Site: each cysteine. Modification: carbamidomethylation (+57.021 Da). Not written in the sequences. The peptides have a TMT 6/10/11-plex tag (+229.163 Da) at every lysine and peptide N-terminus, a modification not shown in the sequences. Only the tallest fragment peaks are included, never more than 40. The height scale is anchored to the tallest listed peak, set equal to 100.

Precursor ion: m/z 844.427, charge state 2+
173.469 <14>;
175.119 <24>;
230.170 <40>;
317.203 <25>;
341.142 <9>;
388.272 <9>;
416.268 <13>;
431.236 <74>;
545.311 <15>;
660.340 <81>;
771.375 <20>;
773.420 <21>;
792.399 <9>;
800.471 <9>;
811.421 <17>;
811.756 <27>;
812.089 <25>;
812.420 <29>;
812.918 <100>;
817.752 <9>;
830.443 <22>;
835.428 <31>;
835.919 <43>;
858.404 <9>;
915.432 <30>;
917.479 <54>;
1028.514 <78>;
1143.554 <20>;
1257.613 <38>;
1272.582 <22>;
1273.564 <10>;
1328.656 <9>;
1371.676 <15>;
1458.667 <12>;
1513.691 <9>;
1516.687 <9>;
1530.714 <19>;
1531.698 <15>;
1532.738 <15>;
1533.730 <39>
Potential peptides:
* SVEDLGSPQDAANR (confidence 99%)
Formula: C66[13C]4H115N20[15N]O27; Monoisotopic mass: 1686.8376 Da; Intensity explained: 63%; Protein: PsbP C-terminal domain-containing protein (CHLRE_08g362900v5, A0A2K3DGM6); Position in protein: 136-149; Taxon: Chlamydomonas reinhardtii; Observed mass: 1686.839 Da
Marked peaks: y1 at 175.12, y4 at 431.24, y7 at 771.38, y8 at 858.40, y9 at 915.43, y10 at 1028.51, y11 at 1143.55, y12 at 1272.58, b1 at 317.20, b2 at 416.27, b3 at 545.31, b4 at 660.34, b5 at 773.42, b6 at 830.44, b7 at 917.48, b10 at 1257.61, b11 at 1328.66, a2 at 388.27, p-H2O^2 at 835.43, p-NH3^2 at 835.92, whole tag at 230.17

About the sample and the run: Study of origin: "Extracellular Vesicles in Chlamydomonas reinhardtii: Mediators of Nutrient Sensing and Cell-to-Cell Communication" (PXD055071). The sample under study is from Chlamydomonas reinhardtii. Experimental condition: material: extracellular vesicles from culture medium. Digestion enzyme: trypsin. Fragmentation: HCD; instrument: Orbitrap Fusion.